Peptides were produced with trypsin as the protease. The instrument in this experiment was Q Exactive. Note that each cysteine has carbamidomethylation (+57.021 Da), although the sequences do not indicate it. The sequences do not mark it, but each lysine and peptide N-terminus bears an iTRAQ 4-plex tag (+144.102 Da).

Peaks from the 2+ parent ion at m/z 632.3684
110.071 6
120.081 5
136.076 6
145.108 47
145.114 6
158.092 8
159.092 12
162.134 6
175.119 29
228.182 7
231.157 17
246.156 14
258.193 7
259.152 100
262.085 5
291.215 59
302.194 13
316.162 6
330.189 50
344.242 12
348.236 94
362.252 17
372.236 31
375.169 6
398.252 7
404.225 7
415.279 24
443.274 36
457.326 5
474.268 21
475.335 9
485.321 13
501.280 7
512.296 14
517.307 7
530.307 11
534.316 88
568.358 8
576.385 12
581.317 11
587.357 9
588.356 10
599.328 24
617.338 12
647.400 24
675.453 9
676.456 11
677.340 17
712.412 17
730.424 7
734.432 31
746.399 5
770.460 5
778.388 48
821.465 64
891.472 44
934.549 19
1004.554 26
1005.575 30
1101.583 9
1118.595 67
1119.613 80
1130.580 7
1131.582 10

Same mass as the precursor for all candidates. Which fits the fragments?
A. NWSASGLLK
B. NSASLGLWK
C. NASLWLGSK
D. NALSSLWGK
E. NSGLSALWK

D fits best. How many b and y ions match? 3 for A, 5 for B, 7 for C, 13 for D and 3 for E.

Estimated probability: 0.99
Fragment annotation: 145.108 (intact tag), 159.092 (imm. W), 231.157 (a1), 259.152 (b1), 291.215 (y1), 302.194 (a2), 330.189 (b2), 348.236 (y2), 415.279 (a3), 443.274 (b3), 512.296 (b4-H2O), 530.307 (b4), 534.316 (y3), 599.328 (b5-H2O), 617.338 (b5), 647.400 (y4), 712.412 (b6-H2O), 730.424 (b6), 734.432 (y5), 821.465 (y6), 934.549 (y7)